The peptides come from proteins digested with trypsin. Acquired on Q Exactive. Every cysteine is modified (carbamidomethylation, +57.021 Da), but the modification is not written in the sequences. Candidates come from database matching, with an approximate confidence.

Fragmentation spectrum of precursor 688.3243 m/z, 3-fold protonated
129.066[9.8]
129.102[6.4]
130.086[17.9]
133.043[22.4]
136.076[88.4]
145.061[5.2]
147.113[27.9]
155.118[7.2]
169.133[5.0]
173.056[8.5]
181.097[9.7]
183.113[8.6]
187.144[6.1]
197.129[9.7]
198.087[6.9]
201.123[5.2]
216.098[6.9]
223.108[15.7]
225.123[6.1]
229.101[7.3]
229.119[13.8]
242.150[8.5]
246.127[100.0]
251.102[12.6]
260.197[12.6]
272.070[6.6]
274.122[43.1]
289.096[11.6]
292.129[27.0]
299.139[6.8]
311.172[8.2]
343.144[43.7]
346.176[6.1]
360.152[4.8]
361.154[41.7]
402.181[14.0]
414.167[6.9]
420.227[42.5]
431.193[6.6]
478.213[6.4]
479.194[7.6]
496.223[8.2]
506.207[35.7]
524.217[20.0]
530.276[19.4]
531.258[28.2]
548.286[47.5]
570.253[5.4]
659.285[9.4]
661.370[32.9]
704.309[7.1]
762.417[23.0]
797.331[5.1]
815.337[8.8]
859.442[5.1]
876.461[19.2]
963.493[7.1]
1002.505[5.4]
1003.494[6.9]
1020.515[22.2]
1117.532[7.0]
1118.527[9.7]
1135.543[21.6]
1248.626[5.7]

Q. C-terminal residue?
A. It is lysine (K).

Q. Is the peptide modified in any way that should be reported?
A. No, none to report.

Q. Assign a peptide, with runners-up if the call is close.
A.
1. CLSYYQLDGSNTIQCIK - 99%

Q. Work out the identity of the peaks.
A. 129.10 (y1-H2O), 130.09 (y1-NH3), 133.04 (a1), 136.08 (Y immonium), 145.06 (internal-GS), 147.11 (y1), 173.06 (internal-DG), 183.11 (internal-LS-H2O), 198.09 (internal-NT-H2O), 201.12 (internal-LS), 216.10 (internal-NT), 223.11 (internal-SY-CO), 229.12 (internal-LD), 242.15 (internal-QL), 246.13 (a2), 251.10 (internal-SY), 260.20 (y2), 274.12 (b2), 289.10 (internal-QC), 292.13 (internal-YQ), 343.14 (b3-H2O), 360.15 (internal-GSNT), 361.15 (b3), 402.18 (internal-IQC), 414.17 (internal-SYY), 420.23 (y3), 496.22 (a4), 506.21 (b4-H2O), 524.22 (b4), 530.28 (y4-H2O), 531.26 (y4-NH3), 548.29 (y4), 661.37 (y5), 762.42 (y6), 797.33 (b6-H2O), 815.34 (b6), 859.44 (y7-NH3), 876.46 (y7), 963.49 (y8), 1002.51 (y9-H2O), 1003.49 (y9-NH3), 1020.52 (y9), 1117.53 (y10-H2O), 1118.53 (y10-H2O M+1), 1135.54 (y10), 1248.63 (y11)

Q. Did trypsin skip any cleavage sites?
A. No site was missed.

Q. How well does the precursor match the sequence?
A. The mass error is +0.5 ppm, as the calculated m/z is 688.3239.

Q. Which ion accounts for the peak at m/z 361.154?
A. m/z: 361.154 | Ion: b3 | Description: the first 3 residues (CLS), charge 1+

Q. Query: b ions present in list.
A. b2, b3, b4 and b6.